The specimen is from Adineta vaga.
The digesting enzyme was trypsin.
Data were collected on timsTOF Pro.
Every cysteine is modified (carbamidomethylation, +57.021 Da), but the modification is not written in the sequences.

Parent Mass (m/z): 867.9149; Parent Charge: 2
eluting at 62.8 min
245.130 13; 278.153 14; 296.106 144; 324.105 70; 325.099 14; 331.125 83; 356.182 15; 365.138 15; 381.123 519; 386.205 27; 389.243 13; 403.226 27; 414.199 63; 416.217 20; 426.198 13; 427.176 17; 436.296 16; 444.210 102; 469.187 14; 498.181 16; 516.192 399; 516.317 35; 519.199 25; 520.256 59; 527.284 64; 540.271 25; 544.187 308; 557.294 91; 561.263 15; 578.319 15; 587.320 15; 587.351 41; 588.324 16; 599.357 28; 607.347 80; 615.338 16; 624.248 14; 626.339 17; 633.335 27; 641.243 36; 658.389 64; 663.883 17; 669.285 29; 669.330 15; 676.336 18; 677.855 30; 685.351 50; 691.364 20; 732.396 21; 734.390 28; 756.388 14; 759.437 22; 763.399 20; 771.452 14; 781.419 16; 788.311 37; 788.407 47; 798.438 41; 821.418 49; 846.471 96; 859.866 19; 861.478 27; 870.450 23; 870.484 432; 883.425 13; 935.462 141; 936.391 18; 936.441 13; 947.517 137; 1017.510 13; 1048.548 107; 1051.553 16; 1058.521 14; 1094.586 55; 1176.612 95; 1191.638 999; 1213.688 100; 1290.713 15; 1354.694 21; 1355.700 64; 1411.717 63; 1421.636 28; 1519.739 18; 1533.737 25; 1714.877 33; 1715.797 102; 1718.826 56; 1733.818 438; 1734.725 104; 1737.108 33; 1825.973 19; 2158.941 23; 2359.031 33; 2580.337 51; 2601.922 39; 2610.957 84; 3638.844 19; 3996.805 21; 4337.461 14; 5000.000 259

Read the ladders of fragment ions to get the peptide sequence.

Since the precursor at m/z 867.9149 has charge 2+, its neutral mass is 1733.815 Da.

The y ladder begins at 19.018 (water plus a proton) and is read from the C-terminus:
y ion 516.317: +497.299 = an unresolved gap
y ion 587.351: +71.034 = A
y ion 658.389: +71.038 = A
y ion 759.437: +101.048 = T
y ion 846.471: +87.034 = S
y ion 947.517: +101.046 = T
y ion 1094.586: +147.069 = F
y ion 1191.638: +97.052 = P
y ion 1354.694: +163.056 = Y
y ion 1411.717: +57.023 = G
Whole peptide (MH+) minus the last y ion: 323.11 = possibly C(+57.02) + Y

Beginning at a proton (1.007), read the b ions from the N-terminus:
b2 324.105: +323.098 = possibly C(+57.02) + Y
b3 381.123: +57.018 = G
b4 544.187: +163.064 = Y
b5 641.243: +97.056 = P
b6 788.311: +147.068 = F

Putting the steps together: [gap 323.098]GYPFTSTAA[gap 497.299]. This is not a full sequence.

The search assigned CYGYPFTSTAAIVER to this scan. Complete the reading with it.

C[Carbamidomethyl]Y weighs 323.094, for the gap of 323.098.
IVER weighs 497.296, for the gap of 497.299.
Its calculated mass is 1733.808 Da, and the precursor gives 1733.815.

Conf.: 99%
Peak assignments:
296.11	a2
324.11	b2
381.12	b3
386.21	y3-NH3
516.19	a4
516.32	y4
544.19	b4
587.32	y11-H2O++
587.35	y5
641.24	b5
658.39	y6
677.86	y12++
759.44	y7
788.31	b6
846.47	y8
947.52	y9
1094.59	y10
1191.64	y11
1354.69	y12
1411.72	y13